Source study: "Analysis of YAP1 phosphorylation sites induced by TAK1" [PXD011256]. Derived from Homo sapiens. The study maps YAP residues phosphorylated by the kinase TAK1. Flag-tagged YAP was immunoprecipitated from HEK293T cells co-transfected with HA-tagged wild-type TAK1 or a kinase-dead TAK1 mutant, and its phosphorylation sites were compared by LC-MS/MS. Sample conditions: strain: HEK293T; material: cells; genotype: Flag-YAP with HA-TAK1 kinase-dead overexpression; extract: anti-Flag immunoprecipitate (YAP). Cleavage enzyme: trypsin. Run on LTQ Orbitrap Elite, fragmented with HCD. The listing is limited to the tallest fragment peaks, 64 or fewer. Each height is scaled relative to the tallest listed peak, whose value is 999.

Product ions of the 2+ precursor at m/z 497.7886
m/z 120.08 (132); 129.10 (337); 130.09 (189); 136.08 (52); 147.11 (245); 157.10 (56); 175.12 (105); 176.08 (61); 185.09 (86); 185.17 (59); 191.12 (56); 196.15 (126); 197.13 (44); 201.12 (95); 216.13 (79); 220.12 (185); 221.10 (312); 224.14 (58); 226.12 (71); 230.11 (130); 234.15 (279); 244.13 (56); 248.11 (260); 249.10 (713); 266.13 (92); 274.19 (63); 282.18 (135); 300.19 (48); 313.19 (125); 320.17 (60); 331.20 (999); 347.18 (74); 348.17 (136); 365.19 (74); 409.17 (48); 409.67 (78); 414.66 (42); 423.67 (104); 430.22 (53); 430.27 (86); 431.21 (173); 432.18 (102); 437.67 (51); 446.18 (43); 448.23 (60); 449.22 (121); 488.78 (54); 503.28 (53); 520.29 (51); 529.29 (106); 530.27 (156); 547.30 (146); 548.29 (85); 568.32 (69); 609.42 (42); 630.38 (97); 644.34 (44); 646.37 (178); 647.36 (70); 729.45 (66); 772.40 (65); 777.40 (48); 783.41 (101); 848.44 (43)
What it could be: {"QHVTVVPSK": 0.99}
PTMs: none
Chemical formula: C44H75N13O13
Monoisotopic mass: 993.5607 Da
Share of listed intensity explained: 61%
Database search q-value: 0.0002
From protein: ATP-dependent DNA helicase DDX31 (DDX31, Q9H8H2)
Residues: 483-491
Precursor neutral mass: 993.563 Da
Order taken from the database: Q1-H2, T4-V5
Peak assignments:
331.20: y3
249.10: b2-NH3
129.10: y1-H2O
234.15: y2
248.11: b2-H2O
147.11: y1
130.09: y1-NH3
646.37: b6-H2O
547.30: b5-H2O
348.17: b3-NH3
282.18: internal-VTV-H2O
313.19: y3-H2O
449.22: b4-NH3
630.38: y6
201.12: internal-VT
266.13: b2
185.09: internal-PS
430.27: y4
216.13: y2-H2O
365.19: b3
347.18: b3-H2O
729.45: y7
448.23: b4-H2O
157.10: internal-PS-CO
488.78: parent-H2O++
300.19: internal-VTV
197.13: internal-VP